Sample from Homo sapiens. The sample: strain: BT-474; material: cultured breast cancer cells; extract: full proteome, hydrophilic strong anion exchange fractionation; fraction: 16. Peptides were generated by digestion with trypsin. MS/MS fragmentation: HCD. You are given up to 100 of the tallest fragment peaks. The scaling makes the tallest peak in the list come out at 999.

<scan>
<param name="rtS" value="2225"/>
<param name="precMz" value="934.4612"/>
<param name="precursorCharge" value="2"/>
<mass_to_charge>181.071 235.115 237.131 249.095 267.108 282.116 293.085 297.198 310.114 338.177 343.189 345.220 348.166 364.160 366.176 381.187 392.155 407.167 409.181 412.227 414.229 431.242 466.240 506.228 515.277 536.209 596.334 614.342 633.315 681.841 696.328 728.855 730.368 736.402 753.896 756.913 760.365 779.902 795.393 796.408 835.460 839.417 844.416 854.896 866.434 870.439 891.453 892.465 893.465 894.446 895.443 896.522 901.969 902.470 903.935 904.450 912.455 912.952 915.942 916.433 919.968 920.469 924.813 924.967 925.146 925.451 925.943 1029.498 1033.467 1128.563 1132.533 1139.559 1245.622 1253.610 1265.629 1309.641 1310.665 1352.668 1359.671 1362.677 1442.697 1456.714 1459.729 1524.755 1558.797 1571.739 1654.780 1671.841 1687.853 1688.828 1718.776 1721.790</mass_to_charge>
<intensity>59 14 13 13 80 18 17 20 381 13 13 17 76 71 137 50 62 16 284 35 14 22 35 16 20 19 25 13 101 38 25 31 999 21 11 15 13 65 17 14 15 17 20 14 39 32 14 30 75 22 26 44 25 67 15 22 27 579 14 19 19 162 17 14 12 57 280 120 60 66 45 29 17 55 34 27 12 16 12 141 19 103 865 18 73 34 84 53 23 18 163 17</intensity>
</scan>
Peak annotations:
- y2, 338.177
- y4, 466.240
- y6, 696.328
- y7, 795.393
- y8, 866.434
- y9, 1029.498
- y10, 1128.563
- y11, 1265.629
- y11++, 633.315
- y12, 1362.677
- y12++, 681.841
- y13, 1459.729
- y13++, 730.368
- y14, 1558.797
- y14++, 779.902
- y15, 1687.853
- y15++, 844.416
- b1, 181.071
- b2, 310.114
- b3, 409.181
- b7, 839.417
- y13-NH3, 1442.697
- a2, 282.116
- a3, 381.187
- precursor-H2O++, 925.451
- precursor-NH3++, 925.943
- VPPH internal, 431.242
What it could be: {"(+43.01)-HEVPPHVYAVTEGAYR": "secure"}
Theoretical neutral mass: 1866.9013 Da
Mass error: +3.5 ppm
Explained intensity: 58%
Bonds covered: 12 of 15
From protein: Myosin-14 (MYH14, Q7Z406)
Protein positions: 168-183
Protein's organism: Homo sapiens
Neutral mass: 1866.908 Da